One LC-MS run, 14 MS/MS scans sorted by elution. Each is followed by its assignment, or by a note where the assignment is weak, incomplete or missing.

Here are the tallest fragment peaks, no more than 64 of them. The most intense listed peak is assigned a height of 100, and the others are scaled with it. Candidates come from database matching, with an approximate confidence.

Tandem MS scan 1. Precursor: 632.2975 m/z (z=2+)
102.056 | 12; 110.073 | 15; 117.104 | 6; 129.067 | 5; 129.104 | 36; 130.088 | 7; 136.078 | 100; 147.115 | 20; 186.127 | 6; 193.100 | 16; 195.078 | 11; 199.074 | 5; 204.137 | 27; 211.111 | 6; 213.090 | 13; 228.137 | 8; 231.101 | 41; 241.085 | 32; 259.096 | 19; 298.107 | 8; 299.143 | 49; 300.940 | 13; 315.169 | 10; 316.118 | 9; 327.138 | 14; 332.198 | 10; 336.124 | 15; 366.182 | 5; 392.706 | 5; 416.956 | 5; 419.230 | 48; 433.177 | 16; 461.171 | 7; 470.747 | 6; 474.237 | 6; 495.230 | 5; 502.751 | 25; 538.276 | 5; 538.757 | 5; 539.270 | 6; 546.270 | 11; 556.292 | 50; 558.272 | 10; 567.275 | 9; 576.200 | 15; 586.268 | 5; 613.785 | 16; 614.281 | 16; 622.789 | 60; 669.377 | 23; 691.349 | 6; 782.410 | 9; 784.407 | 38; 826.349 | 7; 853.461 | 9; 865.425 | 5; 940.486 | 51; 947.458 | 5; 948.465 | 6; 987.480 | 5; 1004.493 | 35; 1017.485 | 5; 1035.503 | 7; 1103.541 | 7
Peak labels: 147.12 -> y_1, 204.14 -> y_2, 332.20 -> y_3, 419.23 -> y_4, 556.29 -> y_5, 669.38 -> y_6, 784.41 -> y_7, 392.71 -> y_7(2+), 474.24 -> y_8(2+), 1004.49 -> y_9, 502.75 -> y_9(2+), 567.28 -> y_10(2+), 259.10 -> b_2, 316.12 -> b_3, 129.10 -> y_1-18, 130.09 -> y_1-17, 186.13 -> y_2-18, 315.17 -> y_3-17, 538.28 -> y_5-18, 539.27 -> y_5-17, 558.27 -> y_10-18(2+), 241.09 -> b_2-18, 298.11 -> b_3-18, 461.17 -> b_4-18, 576.20 -> b_5-18, 826.35 -> b_7-18, 102.06 -> a_1, 231.10 -> a_2, 622.79 -> p-18(2+), 336.12 -> int GYD, 366.18 -> int DIH, 110.07 -> immonium H, 136.08 -> immonium Y
Interpretation: EEGYDIHSQGK as its M+1 isotope
Confidence in the match: 99%

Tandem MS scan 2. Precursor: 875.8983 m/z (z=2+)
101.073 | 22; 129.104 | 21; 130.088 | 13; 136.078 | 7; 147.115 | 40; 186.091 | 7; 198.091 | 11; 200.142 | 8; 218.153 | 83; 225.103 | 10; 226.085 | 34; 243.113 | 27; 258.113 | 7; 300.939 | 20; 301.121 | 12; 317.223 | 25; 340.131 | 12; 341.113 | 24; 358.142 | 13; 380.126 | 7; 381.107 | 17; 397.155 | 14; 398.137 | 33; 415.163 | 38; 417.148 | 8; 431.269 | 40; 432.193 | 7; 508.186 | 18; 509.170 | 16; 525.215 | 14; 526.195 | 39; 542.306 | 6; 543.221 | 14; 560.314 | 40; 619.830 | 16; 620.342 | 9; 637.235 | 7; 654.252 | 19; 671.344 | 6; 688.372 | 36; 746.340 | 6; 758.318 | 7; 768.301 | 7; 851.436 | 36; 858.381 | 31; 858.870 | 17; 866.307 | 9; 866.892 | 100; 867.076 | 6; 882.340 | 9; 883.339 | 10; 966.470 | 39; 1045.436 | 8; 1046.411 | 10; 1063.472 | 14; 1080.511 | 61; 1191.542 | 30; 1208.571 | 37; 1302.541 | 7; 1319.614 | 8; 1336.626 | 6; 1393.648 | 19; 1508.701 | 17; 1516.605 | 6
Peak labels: 147.12 -> y_1, 218.15 -> y_2, 317.22 -> y_3, 431.27 -> y_4, 560.31 -> y_5, 688.37 -> y_6, 851.44 -> y_7, 966.47 -> y_8, 1080.51 -> y_9, 1208.57 -> y_10, 1336.63 -> y_11, 1393.65 -> y_12, 1508.70 -> y_13, 243.11 -> b_2, 358.14 -> b_3, 415.16 -> b_4, 543.22 -> b_5, 129.10 -> y_1-18, 130.09 -> y_1-17, 200.14 -> y_2-18, 542.31 -> y_5-18, 671.34 -> y_6-17, 1063.47 -> y_9-17, 1191.54 -> y_10-17, 1319.61 -> y_11-17, 746.34 -> y_13-17(2+), 225.10 -> b_2-18, 226.09 -> b_2-17, 340.13 -> b_3-18, 341.11 -> b_3-17, 397.16 -> b_4-18, 398.14 -> b_4-17, 525.22 -> b_5-18, 526.20 -> b_5-17, 654.25 -> b_6-17, 768.30 -> b_7-17, 882.34 -> b_8-18, 883.34 -> b_8-17, 1516.61 -> b_13-17, 101.07 -> a_1, 866.89 -> p-18(2+), 186.09 -> int GQ, 258.11 -> int QE, 301.12 -> int N(+0.98)GQ, 136.08 -> immonium Y
Interpretation: QNN(+0.98)GQQNDYQENVAK
Confidence in the match: 99%
Error: +15.2 ppm

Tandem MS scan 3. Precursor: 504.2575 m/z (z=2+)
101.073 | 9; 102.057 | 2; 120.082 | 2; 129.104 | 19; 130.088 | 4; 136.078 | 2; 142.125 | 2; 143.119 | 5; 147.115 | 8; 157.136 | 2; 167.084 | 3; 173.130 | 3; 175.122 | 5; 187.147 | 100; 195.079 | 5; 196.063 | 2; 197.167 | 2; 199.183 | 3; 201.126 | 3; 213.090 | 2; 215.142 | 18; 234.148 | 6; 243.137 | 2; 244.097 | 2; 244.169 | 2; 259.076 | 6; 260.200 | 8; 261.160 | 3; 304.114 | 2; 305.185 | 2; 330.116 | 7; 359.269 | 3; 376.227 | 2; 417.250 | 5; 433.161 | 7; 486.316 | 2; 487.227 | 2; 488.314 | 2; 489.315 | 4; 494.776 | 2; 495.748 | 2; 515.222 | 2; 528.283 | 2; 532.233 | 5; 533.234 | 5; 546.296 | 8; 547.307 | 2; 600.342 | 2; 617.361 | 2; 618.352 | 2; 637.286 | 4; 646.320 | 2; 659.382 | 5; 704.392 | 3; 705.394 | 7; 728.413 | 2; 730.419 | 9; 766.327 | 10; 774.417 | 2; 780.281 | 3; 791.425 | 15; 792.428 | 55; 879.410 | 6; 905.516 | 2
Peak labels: 175.12 -> y_1, 417.25 -> y_3, 546.30 -> y_4, 659.38 -> y_5, 730.42 -> y_6, 528.28 -> y_4-18, 213.09 -> b_2-64, 259.08 -> b_2-18, 330.12 -> b_3-18, 102.06 -> a_1
Interpretation: EM(+15.99)ALELER as its M+1 isotope
Confidence in the match: 90%

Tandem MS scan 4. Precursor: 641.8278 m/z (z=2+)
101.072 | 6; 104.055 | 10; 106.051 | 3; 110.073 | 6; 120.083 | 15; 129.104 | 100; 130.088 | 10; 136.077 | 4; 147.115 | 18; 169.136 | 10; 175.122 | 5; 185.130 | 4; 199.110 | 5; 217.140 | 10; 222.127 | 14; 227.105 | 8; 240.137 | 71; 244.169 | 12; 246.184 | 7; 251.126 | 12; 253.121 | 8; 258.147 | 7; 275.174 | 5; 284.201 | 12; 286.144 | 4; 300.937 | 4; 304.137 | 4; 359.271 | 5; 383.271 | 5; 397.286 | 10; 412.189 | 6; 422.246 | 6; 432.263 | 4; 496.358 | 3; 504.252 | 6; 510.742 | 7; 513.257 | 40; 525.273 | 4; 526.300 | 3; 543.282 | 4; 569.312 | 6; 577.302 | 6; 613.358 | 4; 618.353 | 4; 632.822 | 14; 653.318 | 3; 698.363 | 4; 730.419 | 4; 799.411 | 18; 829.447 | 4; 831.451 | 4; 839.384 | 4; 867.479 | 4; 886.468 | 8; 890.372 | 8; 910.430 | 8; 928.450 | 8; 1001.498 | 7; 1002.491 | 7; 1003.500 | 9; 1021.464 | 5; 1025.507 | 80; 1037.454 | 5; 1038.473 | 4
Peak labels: 147.12 -> y_1, 275.17 -> y_3, 422.25 -> y_4, 569.31 -> y_5, 698.36 -> y_6, 799.41 -> y_7, 928.45 -> y_8, 1025.51 -> y_9, 513.26 -> y_9(2+), 577.30 -> y_10(2+), 258.15 -> b_2, 129.10 -> y_1-18, 130.09 -> y_1-17, 910.43 -> y_8-18, 504.25 -> y_9-18(2+), 240.14 -> b_2-18, 632.82 -> p-18(2+), 199.11 -> int PE-28, 227.11 -> int PE, 120.08 -> immonium F
Interpretation: EKPETEFFGAK
Confidence in the match: 99%
Error: +13.2 ppm
Peptide ends: one end was not made by the enzyme

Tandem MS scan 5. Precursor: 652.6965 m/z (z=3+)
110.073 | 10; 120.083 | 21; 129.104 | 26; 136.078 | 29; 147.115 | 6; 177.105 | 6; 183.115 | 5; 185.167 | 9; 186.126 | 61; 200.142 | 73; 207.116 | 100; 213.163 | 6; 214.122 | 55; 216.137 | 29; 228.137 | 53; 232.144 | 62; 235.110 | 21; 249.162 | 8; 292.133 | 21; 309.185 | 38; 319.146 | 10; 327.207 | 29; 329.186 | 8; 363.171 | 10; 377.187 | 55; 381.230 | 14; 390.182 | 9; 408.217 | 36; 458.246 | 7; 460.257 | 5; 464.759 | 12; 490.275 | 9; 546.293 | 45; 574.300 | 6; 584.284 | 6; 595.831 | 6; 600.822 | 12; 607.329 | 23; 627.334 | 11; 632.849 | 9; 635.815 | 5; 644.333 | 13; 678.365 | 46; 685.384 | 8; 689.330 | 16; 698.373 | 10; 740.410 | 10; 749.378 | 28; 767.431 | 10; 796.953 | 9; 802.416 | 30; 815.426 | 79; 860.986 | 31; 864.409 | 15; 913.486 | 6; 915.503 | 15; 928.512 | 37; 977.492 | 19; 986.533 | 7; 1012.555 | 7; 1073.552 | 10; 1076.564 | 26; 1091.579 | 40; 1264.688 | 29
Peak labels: 147.12 -> y_1, 381.23 -> y_3, 767.43 -> y_6, 1264.69 -> y_11, 632.85 -> y_11(2+), 740.41 -> y_13(2+), 796.95 -> y_14(2+), 860.99 -> y_16(2+), 235.11 -> b_2, 292.13 -> b_3, 363.17 -> b_4, 129.10 -> y_1-18, 458.25 -> b_5-18, 207.12 -> a_2, 329.19 -> int GAIS, 110.07 -> immonium H, 120.08 -> immonium F
Interpretation: SFGAISKPGETILC(+57.02)LPHK as its M+1 isotope
Confidence in the match: 90%

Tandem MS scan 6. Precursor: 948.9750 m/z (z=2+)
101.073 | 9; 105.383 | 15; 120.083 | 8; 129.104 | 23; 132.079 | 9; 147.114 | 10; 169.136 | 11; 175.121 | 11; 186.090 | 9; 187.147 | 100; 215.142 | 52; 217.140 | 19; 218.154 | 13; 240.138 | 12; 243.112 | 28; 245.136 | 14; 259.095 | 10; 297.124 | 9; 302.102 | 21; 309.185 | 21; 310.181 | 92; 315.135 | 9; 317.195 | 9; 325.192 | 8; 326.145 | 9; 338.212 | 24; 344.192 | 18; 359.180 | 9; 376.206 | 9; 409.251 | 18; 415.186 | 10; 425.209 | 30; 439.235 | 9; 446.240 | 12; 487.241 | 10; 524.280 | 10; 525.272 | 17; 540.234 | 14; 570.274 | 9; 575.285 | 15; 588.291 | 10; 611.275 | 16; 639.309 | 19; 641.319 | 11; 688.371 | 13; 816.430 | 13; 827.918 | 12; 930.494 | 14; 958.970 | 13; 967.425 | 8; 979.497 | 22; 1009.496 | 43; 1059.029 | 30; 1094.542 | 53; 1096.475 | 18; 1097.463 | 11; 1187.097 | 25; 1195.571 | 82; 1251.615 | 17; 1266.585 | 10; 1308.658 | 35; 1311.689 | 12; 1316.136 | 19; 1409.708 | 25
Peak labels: 175.12 -> y_1, 317.20 -> y_3, 446.24 -> y_4, 575.29 -> y_5, 688.37 -> y_6, 816.43 -> y_7, 979.50 -> y_8, 1195.57 -> y_10, 1308.66 -> y_11, 1409.71 -> y_12, 245.14 -> b_2, 359.18 -> b_3, 487.24 -> b_4, 588.29 -> b_5, 570.27 -> b_5-18, 217.14 -> a_2, 101.07 -> immonium Q
Interpretation: LMNQTITDYQIEEAAR as its M+1 isotope
Confidence in the match: 99%

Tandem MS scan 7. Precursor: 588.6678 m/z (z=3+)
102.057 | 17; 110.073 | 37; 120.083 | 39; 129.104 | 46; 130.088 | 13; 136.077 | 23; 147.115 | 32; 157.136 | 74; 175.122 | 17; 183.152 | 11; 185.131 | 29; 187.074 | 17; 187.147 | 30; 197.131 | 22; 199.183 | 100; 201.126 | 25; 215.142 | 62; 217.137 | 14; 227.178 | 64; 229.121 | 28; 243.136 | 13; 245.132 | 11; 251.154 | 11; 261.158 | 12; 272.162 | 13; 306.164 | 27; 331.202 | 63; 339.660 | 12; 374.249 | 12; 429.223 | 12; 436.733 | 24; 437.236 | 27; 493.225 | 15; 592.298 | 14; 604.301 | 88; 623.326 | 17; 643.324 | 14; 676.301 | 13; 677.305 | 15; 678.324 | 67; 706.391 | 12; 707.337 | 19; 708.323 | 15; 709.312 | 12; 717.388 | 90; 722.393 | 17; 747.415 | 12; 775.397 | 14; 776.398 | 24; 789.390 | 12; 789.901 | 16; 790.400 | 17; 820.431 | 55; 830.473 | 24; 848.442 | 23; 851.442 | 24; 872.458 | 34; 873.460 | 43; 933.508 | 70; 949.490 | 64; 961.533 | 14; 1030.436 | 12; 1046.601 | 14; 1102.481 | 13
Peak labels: 147.12 -> y_1, 331.20 -> y_3, 604.30 -> y_6, 717.39 -> y_7, 830.47 -> y_8, 706.39 -> b_6, 820.43 -> b_7, 933.51 -> b_8, 1046.60 -> b_9, 129.10 -> y_1-18, 130.09 -> y_1-17, 102.06 -> immonium E, 120.08 -> immonium F
Interpretation: KFTVTENIILGSEPSK as its M+1 isotope
Confidence in the match: 90%

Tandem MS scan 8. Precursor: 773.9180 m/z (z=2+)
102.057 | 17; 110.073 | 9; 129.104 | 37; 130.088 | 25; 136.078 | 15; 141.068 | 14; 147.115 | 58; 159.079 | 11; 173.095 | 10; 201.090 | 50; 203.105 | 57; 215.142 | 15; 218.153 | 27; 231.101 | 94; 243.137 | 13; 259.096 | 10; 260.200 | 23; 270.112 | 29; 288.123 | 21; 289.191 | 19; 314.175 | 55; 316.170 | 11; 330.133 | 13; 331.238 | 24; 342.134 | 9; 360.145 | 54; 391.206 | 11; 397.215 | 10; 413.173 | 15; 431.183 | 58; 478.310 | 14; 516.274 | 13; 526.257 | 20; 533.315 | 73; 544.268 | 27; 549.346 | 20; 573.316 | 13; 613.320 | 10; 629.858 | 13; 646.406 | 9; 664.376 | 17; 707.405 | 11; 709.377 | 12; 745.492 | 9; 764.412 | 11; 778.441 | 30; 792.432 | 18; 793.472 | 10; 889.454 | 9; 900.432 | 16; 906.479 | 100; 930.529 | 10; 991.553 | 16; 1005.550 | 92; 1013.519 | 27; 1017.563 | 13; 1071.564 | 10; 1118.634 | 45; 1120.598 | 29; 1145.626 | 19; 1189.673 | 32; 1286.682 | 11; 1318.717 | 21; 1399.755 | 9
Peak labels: 147.12 -> y_1, 218.15 -> y_2, 289.19 -> y_3, 533.32 -> y_5, 646.41 -> y_6, 793.47 -> y_7, 930.53 -> y_8, 1017.56 -> y_9, 1145.63 -> y_11, 573.32 -> y_11(2+), 629.86 -> y_12(2+), 159.08 -> b_2, 288.12 -> b_3, 900.43 -> b_9, 1013.52 -> b_10, 129.10 -> y_1-18, 130.09 -> y_1-17, 141.07 -> b_2-18, 270.11 -> b_3-18, 764.41 -> p-18(2+), 316.17 -> int PFA, 102.06 -> immonium E, 110.07 -> immonium H
Interpretation: GTELGASHFIPFAAK as its M+1 isotope
Confidence in the match: 99%

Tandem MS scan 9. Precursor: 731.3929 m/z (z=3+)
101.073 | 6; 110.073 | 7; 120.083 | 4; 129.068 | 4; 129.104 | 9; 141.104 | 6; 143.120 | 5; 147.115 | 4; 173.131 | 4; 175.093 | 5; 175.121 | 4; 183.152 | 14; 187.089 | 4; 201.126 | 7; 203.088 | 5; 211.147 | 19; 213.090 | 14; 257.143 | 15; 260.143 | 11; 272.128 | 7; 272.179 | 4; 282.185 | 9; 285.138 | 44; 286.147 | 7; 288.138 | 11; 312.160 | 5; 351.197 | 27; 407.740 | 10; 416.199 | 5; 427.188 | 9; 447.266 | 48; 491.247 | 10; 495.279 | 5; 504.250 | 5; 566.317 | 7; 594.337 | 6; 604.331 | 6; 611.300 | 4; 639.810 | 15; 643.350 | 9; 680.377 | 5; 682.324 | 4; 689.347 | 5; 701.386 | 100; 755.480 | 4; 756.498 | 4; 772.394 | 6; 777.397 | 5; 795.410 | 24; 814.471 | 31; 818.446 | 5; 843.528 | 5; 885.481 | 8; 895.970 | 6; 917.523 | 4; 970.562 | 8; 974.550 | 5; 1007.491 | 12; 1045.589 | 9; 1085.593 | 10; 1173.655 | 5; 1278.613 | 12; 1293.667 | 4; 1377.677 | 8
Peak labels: 175.12 -> y_1, 491.25 -> y_4, 604.33 -> y_5, 701.39 -> y_6, 351.20 -> y_6(2+), 814.47 -> y_7, 407.74 -> y_7(2+), 970.56 -> y_9, 1085.59 -> y_10, 680.38 -> b_7, 795.41 -> b_8, 1007.49 -> b_10, 504.25 -> b_10(2+), 611.30 -> b_12(2+), 1278.61 -> b_13, 639.81 -> b_13(2+), 1377.68 -> b_14, 689.35 -> b_14(2+), 777.40 -> b_8-18, 143.12 -> a_2, 183.15 -> int LP-28, 211.15 -> int LP, 213.09 -> int DP, 272.13 -> int VDG, 312.16 -> int PDV, 427.19 -> int DPDV, 110.07 -> immonium H
Interpretation: IGHTGTLDPDVDGVLPIC(+57.02)VGR as its M+1 isotope
Confidence in the match: 99%

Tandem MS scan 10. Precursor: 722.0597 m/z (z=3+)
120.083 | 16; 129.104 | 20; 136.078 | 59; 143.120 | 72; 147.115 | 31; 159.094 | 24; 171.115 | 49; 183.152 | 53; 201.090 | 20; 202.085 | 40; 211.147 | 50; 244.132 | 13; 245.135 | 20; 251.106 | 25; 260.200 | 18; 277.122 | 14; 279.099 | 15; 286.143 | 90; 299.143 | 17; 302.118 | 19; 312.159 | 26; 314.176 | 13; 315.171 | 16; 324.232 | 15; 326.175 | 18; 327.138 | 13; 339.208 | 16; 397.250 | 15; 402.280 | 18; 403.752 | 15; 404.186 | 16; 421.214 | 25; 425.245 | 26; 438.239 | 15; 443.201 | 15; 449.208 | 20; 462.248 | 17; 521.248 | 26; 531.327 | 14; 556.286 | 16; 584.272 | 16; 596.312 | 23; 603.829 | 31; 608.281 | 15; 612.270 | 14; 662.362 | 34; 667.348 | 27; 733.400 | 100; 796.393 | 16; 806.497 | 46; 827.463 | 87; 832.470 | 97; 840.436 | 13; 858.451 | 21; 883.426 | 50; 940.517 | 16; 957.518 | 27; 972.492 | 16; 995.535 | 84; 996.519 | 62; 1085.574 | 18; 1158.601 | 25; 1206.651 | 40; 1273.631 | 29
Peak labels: 147.12 -> y_1, 438.24 -> y_3, 596.31 -> y_5, 667.35 -> y_6, 796.39 -> y_7, 883.43 -> y_8, 996.52 -> y_9, 1206.65 -> y_11, 603.83 -> y_11(2+), 858.45 -> b_7, 957.52 -> b_8, 129.10 -> y_1-18, 421.21 -> y_3-17, 840.44 -> b_7-18, 324.23 -> int PIL, 136.08 -> immonium Y
Interpretation: EKNELMLVPILSEASAYQK as its M+1 isotope
Confidence in the match: 99%

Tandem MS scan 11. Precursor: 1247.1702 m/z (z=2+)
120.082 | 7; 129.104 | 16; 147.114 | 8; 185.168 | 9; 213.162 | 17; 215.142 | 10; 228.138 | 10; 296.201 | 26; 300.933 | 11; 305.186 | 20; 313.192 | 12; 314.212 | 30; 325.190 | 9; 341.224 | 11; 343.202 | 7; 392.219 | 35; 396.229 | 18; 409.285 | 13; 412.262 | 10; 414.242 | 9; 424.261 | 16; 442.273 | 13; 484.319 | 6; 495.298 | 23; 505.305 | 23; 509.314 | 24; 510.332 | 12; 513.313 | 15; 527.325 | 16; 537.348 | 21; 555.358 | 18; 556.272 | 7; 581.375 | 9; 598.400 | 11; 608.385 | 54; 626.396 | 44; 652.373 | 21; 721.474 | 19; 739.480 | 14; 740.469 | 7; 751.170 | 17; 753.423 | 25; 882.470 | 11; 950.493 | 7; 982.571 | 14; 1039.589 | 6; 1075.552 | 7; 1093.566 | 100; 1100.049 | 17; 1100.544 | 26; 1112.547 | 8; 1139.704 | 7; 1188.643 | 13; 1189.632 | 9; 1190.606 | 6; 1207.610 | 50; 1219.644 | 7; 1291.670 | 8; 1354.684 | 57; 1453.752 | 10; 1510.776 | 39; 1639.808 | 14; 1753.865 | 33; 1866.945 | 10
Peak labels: 147.11 -> y_1, 305.19 -> y_3, 392.22 -> y_4, 505.31 -> y_5, 652.37 -> y_6, 753.42 -> y_7, 882.47 -> y_8, 1093.57 -> y_10, 1207.61 -> y_11, 1354.68 -> y_12, 1453.75 -> y_13, 1510.78 -> y_14, 1639.81 -> y_15, 1753.87 -> y_16, 1866.95 -> y_17, 213.16 -> b_2, 314.21 -> b_3, 484.32 -> b_5, 555.36 -> b_6, 626.40 -> b_7, 739.48 -> b_8, 982.57 -> b_10, 1039.59 -> b_11, 129.10 -> y_1-18, 1075.55 -> y_10-18, 296.20 -> b_3-18, 409.29 -> b_4-18, 537.35 -> b_6-18, 608.39 -> b_7-18, 721.47 -> b_8-18, 185.17 -> a_2, 598.40 -> a_7, 215.14 -> int LT, 228.14 -> int IN, 313.19 -> int LGAA, 343.20 -> int TLGA, 120.08 -> immonium F
Interpretation: VLTLGAAINEGVFNPNETFLSGTK as its M+1 isotope
Confidence in the match: 99%

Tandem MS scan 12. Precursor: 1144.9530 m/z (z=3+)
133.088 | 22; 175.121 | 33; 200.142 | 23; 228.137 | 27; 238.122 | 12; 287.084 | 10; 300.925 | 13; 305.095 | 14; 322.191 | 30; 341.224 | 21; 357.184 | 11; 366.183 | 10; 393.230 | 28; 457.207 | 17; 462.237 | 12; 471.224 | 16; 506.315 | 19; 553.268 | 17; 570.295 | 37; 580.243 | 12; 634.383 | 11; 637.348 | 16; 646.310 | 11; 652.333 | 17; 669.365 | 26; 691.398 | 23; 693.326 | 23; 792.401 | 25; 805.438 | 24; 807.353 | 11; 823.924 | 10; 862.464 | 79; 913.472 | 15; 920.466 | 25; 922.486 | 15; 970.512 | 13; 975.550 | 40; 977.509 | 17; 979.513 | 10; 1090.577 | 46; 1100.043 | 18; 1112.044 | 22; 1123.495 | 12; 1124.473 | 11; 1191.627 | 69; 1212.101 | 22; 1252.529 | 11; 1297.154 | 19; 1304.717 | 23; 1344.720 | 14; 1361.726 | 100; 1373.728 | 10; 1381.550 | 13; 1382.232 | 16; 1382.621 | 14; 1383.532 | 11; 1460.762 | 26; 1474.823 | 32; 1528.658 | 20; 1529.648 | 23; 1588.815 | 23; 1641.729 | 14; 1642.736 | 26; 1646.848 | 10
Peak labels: 175.12 -> y_1, 322.19 -> y_2, 393.23 -> y_3, 506.32 -> y_4, 691.40 -> y_6, 805.44 -> y_7, 862.46 -> y_8, 975.55 -> y_9, 1090.58 -> y_10, 1191.63 -> y_11, 1304.72 -> y_12, 1361.73 -> y_13, 1474.82 -> y_14, 1382.23 -> y_26(2+), 457.21 -> b_4, 570.30 -> b_5, 669.37 -> b_6, 1460.76 -> b_13, 979.51 -> b_18(2+), 1344.72 -> y_13-17, 1373.73 -> y_26-17(2+), 553.27 -> b_5-17, 652.33 -> b_6-17, 970.51 -> b_18-18(2+), 357.18 -> int NEL, 471.22 -> int NNEL, 580.24 -> int PEHSE, 693.33 -> int PEHSEI
Interpretation: VNNELVPEHSEIVQ(+0.98)GPTLLGLTDLGNGQLAFR as its M+1 isotope
Confidence in the match: 80%
Other contenders: VNNELVPEHSEIVQGPTLLGLTDLGNGQLAFR as its M+2 isotope - 10%

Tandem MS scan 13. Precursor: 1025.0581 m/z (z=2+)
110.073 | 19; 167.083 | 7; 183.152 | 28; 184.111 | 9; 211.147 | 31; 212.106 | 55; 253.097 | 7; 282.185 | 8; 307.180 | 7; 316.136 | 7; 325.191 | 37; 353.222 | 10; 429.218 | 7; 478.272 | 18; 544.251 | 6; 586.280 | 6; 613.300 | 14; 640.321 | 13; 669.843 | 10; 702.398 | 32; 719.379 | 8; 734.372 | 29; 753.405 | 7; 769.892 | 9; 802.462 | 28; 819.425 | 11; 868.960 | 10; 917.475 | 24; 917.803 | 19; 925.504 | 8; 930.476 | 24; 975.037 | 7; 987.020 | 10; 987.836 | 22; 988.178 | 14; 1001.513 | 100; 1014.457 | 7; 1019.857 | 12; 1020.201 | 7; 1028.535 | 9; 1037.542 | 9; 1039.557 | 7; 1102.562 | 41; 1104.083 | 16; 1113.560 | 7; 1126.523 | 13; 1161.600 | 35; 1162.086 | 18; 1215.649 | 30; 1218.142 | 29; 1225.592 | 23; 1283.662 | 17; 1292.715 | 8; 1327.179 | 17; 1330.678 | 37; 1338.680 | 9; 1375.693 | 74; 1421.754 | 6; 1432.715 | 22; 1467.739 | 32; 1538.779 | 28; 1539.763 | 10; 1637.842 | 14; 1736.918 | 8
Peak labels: 478.27 -> y_4, 802.46 -> y_8, 1292.72 -> y_12, 1421.75 -> y_13, 282.19 -> b_3, 353.22 -> b_4
Interpretation: APIAFQEFMIVPVGAPSFK
Confidence in the match: 60%

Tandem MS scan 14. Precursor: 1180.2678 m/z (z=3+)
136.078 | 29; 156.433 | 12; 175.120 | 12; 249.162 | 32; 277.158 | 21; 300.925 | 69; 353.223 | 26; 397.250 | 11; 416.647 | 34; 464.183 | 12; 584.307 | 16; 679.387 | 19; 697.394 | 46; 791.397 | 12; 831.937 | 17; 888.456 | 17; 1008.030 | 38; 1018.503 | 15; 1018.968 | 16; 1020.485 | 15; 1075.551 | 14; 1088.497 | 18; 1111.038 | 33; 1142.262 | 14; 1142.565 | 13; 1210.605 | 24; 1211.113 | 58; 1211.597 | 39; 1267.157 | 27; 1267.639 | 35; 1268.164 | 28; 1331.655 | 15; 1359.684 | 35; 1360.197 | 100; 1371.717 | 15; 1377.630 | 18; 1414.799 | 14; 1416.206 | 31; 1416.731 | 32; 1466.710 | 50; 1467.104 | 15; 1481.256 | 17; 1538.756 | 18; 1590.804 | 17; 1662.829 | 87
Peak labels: 175.12 -> y_1, 1020.49 -> y_9, 1377.63 -> y_12, 1018.97 -> y_18(2+), 1111.04 -> y_20(2+), 1211.11 -> y_22(2+), 1267.64 -> y_23(2+), 1331.66 -> y_24(2+), 1360.20 -> y_25(2+), 1416.73 -> y_26(2+), 1481.26 -> y_27(2+), 1538.76 -> y_28(2+), 277.16 -> b_2, 1371.72 -> b_13-17, 249.16 -> a_2, 464.18 -> int YGQD, 136.08 -> immonium Y
Interpretation: IYGQDELGQLSLAIN(+0.98)DLSTKVEEAQESTEAER as its M+1 isotope
Confidence in the match: 90%

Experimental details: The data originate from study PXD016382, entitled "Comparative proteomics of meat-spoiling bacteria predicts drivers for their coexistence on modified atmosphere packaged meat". The sample: material: bacterial cells; medium: meat simulation medium; time: exponential growth phase. The protein sample was treated with trypsin for digestion. Instrument: Q Exactive HF-X, HCD.